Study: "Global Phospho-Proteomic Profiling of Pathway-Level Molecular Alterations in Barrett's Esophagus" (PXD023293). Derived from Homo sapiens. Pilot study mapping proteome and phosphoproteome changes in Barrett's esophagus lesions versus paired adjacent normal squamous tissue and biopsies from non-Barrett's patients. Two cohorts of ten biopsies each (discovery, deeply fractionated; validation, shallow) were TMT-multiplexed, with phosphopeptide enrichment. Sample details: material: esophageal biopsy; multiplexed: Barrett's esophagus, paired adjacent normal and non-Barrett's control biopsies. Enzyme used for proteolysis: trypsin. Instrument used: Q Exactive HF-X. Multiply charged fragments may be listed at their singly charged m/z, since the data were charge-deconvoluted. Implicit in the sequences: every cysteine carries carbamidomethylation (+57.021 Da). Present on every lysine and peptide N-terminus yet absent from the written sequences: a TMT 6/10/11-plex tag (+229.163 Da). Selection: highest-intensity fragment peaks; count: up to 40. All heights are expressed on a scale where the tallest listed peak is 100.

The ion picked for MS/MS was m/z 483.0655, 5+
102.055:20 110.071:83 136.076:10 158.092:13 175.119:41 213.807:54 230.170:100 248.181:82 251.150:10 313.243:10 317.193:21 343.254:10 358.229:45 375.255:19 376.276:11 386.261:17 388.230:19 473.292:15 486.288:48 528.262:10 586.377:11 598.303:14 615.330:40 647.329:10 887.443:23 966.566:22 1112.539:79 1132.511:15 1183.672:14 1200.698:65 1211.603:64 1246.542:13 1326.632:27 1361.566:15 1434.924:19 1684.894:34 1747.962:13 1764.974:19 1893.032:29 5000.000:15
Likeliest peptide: QQELKDVGHRDQMAAAR [near certain]
Mods: only the fixed ones; Formula: C95[13C]8H173N31[15N]2O31S; Monoisotopic mass: 2410.2905 Da; Precursor mass error: +0.3 ppm; Bond coverage: 12 of 16; Source protein: Catenin alpha-1 (CTNNA1, P35221); Taxon: Homo sapiens; Observed mass: 2410.291 Da
Assignments: 102.055 = imm E; 110.071 = imm H; 158.092 = y1-17; 175.119 = y1; 230.170 = whole tag; 317.193 = y3; 358.229 = b1; 388.230 = y4; 473.292 = internal KD; 486.288 = b2; 528.262 = y9^2; 586.377 = internal LKD; 598.303 = b3-17; 615.330 = b3; 647.329 = y6; 1112.539 = y10; 1183.672 = b6-17; 1200.698 = b6; 1211.603 = y11; 1326.632 = y12; 1747.962 = b11-17; 1764.974 = b11; 1893.032 = b12